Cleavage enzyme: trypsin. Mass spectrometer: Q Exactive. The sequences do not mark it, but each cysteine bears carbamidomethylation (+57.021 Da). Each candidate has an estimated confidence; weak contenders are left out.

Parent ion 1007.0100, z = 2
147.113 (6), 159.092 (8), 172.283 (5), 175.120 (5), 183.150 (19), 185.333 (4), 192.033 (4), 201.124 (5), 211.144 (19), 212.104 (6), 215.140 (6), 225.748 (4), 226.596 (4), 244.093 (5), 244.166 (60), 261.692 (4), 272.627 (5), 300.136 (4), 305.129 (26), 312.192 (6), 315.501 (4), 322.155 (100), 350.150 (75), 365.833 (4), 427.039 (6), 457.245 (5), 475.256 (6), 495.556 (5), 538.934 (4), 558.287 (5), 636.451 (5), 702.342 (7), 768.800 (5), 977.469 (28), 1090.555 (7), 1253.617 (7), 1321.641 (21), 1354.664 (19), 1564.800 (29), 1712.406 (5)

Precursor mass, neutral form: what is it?
2012.005 Da, calculated as (m/z − 1.00728) × 2.

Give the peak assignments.
147.113: y1 | 244.166: y2 | 558.287: y5 | 702.342: y7 | 977.469: y9 | 1090.555: y10 | 1253.617: y11 | 1354.664: y12 | 1564.800: y14 | 350.150: b2 | 322.155: a2 | 183.150: internal PL-CO | 211.144: internal PL | 215.140: internal LT | 244.093: internal QD | 312.192: internal PLT | 475.256: internal PLTY | 159.092: immonium W

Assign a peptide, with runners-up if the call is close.
WYVPLTYIFQGSAQDPK
Probability: 99%

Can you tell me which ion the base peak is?
Peak m/z 322.155 -> a2: the first 2 residues (WY), charge 1+, minus CO.

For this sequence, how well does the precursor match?
Calculation gives m/z 1007.0095, hence an error of +0.5 ppm.

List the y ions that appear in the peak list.
y1, y2, y5, y7, y9, y10, y11, y12 and y14.